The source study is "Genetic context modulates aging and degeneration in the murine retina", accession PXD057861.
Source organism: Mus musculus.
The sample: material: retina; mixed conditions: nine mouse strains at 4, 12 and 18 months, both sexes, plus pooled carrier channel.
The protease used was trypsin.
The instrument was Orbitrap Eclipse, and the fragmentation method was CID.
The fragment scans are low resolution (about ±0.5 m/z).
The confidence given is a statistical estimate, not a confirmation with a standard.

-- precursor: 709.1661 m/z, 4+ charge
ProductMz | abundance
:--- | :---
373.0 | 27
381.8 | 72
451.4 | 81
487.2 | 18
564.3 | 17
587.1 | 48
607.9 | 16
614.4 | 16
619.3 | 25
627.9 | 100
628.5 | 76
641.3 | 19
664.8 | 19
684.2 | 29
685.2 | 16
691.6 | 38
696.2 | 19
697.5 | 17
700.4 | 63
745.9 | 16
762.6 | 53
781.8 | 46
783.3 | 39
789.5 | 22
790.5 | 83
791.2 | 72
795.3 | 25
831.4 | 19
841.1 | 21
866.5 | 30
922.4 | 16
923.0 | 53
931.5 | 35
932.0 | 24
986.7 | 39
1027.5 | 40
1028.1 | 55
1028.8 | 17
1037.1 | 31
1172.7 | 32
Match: [TMTpro]-VIPYFTQTPYSFLPLPTIK[TMTpro] (prob. 90%)
Mods: a TMTpro tag on the N-terminus and a TMTpro tag on K19; Theoretical neutral mass: 2832.6327 Da; Intensity explained: 28%; Backbone bonds with an ion: 7 of 18; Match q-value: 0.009; Protein: Basement membrane-specific heparan sulfate proteoglycan core protein (Hspg2, Q05793); Position in protein: 2983-3001; Organism: Mus musculus; Observed mass: 2832.635 Da; Order taken from the database: V1-P3, Y4-Q7, P9-L13, P14-L15, P16-T17
Peak identities: 381.8 is y4^2 | 451.4 is y1 | 487.2 is y6^2 | 564.3 is y2 | 614.4 is b3 | 762.6 is y4 | 790.5 is y11^2 | 841.1 is y12^2 | 922.4 is b13-H2O^2 | 931.5 is b13^2